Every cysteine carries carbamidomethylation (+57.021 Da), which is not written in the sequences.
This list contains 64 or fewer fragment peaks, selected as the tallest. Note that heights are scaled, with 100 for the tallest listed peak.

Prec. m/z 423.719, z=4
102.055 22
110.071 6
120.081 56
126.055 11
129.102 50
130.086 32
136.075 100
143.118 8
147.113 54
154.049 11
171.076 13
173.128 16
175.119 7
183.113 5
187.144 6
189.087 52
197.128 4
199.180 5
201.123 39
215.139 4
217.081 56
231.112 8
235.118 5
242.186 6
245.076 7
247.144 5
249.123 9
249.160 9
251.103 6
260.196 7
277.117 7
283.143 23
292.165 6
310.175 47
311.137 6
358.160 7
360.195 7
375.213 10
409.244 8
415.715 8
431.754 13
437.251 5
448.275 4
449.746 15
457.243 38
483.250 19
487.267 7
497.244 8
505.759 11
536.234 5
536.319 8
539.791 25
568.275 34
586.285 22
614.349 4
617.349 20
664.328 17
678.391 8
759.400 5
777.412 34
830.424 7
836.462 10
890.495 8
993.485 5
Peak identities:
102.055 → Imm-E
120.081 → Imm-F
129.102 → y1-H2O
130.086 → y1-NH3
136.075 → Imm-Y
147.113 → y1
189.087 → a2
217.081 → b2
242.186 → internal LK
245.076 → internal ED
249.123 → internal EF-CO
277.117 → internal EF
283.143 → internal FY-CO
292.165 → y2-H2O
310.175 → y2
311.137 → internal FY
415.715 → b7++
457.243 → y3
497.244 → b8++
536.234 → internal KEDY
568.275 → y4-H2O
586.285 → y4
830.424 → b7
993.485 → b8
Proposed sequence: SELKKEDYLEFYK
Est. probability: 99%
Formula: C79H118N16O25
Calculated monoisotopic mass: 1690.8454 Da
Intensity explained: 61%
Bonds covered: 7 of 12
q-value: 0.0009
Observed mass: 1690.847 Da
Order not shown by the fragments: S1-E2, L3-D7

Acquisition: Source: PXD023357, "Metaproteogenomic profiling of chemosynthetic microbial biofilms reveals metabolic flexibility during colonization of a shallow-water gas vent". The sample: organism: microbial mat metagenome (Epsilon- and Gammaproteobacteria); material: filamentous microbial biofilm; setting: shallow-water marine gas vent, about 3 m depth; extract: total protein, Laemmli buffer and urea, in-gel trypsin digest; method: label-free nanoLC-MS/MS, C18, Q Exactive HF, data-dependent acquisition. Digestion enzyme: trypsin.